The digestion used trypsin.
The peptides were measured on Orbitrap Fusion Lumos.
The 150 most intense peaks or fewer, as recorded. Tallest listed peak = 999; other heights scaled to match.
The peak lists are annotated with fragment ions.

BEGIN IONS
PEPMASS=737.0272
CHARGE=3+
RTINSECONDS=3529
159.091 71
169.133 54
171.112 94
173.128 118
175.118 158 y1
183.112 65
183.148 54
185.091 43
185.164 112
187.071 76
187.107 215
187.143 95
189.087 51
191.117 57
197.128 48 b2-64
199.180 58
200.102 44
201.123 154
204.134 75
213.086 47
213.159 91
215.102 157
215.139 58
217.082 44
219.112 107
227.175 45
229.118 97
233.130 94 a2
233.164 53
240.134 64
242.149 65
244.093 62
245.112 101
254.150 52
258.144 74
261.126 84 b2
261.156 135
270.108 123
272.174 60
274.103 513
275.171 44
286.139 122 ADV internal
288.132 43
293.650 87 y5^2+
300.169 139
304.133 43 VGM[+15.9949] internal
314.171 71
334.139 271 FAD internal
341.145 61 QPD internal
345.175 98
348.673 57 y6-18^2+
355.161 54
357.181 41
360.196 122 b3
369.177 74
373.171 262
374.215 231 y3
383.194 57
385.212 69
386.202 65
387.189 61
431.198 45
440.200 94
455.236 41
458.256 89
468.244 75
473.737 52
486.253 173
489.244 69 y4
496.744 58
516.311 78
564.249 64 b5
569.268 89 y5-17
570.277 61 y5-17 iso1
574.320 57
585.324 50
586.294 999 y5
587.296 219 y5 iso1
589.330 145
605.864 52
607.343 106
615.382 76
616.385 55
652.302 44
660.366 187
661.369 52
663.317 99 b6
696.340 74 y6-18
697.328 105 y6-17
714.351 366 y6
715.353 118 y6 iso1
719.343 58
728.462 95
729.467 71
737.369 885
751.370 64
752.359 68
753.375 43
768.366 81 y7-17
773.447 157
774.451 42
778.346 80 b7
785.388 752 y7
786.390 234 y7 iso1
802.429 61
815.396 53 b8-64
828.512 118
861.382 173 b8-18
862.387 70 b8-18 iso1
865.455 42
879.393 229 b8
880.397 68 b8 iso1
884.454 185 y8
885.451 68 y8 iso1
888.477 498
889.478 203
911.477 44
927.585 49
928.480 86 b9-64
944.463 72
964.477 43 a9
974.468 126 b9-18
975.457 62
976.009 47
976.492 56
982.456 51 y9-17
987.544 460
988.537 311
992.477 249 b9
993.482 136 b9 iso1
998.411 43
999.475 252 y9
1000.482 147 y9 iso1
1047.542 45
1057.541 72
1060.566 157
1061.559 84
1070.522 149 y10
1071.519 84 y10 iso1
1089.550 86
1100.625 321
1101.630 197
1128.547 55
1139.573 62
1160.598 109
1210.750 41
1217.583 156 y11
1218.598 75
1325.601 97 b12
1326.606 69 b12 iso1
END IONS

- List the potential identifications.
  {"M[+15.9949]LVGM[+15.9949]VDTIFADVAQPDQAR": 0.99}

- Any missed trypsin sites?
  No missed sites.